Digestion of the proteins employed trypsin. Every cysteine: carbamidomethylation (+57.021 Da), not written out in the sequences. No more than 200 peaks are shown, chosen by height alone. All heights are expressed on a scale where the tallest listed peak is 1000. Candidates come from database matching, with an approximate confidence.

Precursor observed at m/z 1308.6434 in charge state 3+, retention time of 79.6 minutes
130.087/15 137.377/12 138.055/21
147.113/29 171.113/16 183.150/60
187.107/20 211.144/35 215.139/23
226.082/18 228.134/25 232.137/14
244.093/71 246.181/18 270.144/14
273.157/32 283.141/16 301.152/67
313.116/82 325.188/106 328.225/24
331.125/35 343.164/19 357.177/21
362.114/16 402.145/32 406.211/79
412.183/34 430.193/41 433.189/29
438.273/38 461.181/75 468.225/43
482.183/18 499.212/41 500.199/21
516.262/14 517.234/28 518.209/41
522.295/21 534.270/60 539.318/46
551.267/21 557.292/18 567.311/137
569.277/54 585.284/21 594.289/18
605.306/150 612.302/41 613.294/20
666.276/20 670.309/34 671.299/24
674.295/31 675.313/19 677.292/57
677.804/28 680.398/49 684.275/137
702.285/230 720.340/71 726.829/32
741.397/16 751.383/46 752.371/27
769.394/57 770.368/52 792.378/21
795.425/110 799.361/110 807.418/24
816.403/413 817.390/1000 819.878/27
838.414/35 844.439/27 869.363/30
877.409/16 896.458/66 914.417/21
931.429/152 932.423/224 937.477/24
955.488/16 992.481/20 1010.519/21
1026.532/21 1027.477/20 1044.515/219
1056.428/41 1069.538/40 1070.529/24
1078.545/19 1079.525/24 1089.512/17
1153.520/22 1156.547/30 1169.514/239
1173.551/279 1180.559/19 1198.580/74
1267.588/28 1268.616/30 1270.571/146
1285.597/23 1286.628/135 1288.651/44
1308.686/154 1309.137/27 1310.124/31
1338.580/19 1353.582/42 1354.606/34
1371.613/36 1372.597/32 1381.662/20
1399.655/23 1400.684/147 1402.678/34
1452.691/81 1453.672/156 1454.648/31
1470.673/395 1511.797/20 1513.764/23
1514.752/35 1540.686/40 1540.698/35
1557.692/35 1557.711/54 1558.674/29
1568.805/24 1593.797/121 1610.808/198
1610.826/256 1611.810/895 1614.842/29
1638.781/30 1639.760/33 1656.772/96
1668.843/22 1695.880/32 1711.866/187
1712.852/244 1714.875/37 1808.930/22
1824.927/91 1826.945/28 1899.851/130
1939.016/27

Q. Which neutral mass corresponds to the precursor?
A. 3922.908 Da, calculated as (m/z − 1.00728) × 3.

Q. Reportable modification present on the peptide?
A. None.

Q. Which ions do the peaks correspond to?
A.
147.113 → y1+
246.181 → y2+
406.211 → y3+
534.270 → y4+
605.306 → y5+
816.403 → y7+
931.429 → y8+
1044.515 → y9+
1173.551 → y10+
1286.628 → y11+
1400.684 → y12+
1513.764 → y13+
1610.826 → y14+
1711.866 → y15+
1824.927 → y16+
1514.752 → y27++
1611.810 → y29++
301.152 → b4+
461.181 → b5+
518.209 → b6+
702.285 → b8+
1056.428 → b11+
1169.514 → b12+
1270.571 → b13+
1371.613 → b14+
1470.673 → b15+
1557.711 → b16+
1656.772 → b17+
1899.851 → b19+
130.087 → y1-NH3+
516.262 → y4-H2O+
517.234 → y4-NH3+
799.361 → y7-NH3+
914.417 → y8-NH3+
1027.477 → y9-NH3+
1156.547 → y10-NH3+
1268.616 → y11-H2O+
1593.797 → y14-NH3+
283.141 → b4-H2O+
500.199 → b6-H2O+
684.275 → b8-H2O+
1353.582 → b14-H2O+
1638.781 → b17-H2O+
273.157 → a4+
433.189 → a5+
674.295 → a8+
183.150 → internal PL-CO
187.107 → internal VS
211.144 → internal PL
215.139 → internal IT
226.082 → internal NE-H2O
228.134 → internal LN
244.093 → internal NE
313.116 → internal NES-H2O
325.188 → internal PLN
328.225 → internal LLT
331.125 → internal NES
343.164 → internal VNE
357.177 → internal NLE
402.145 → internal CGPS
430.193 → internal SVNE
438.273 → internal PLNL
468.225 → internal PPCI
567.311 → internal PLNLE
569.277 → internal PPCIT
680.398 → internal PLNLEI

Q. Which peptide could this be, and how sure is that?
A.
1) SGGVCGPSPPCITTVSVNESLLTPLNLEIDPNAQCVK, 99%

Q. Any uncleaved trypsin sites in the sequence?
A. None present.

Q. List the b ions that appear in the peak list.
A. b4, b5, b6, b8, b11, b12, b13, b14, b15, b16, b17 and b19.